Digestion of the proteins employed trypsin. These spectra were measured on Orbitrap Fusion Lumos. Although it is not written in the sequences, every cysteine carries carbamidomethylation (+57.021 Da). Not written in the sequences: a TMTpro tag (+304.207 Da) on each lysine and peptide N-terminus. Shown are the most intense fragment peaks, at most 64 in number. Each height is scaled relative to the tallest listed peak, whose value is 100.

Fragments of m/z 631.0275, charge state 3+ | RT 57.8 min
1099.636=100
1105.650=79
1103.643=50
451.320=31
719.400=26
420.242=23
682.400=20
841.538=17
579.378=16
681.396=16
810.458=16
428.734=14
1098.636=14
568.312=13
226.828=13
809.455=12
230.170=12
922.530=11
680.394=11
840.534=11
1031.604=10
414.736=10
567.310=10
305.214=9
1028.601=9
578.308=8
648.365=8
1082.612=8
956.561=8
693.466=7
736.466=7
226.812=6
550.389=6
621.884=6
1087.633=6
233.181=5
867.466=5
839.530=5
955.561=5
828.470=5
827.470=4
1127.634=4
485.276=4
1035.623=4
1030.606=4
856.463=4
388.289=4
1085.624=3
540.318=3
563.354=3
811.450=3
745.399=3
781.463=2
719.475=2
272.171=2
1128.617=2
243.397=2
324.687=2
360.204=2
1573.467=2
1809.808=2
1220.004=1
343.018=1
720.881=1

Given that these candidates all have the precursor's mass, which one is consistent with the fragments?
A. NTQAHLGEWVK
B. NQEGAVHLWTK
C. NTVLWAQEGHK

Candidate A. Match counts for b and y ions: 12 for A, 2 for B and 2 for C.

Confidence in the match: confident
Peak labels:
whole tag 305.214
b5^2 428.734
y1 451.320
b6^2 485.276
y2 550.389
b8^2 578.308
b3 648.365
b4 719.400
b10^2 720.881
y3 736.466
a5 828.470
b5 856.463
y5 922.530
y6 1035.623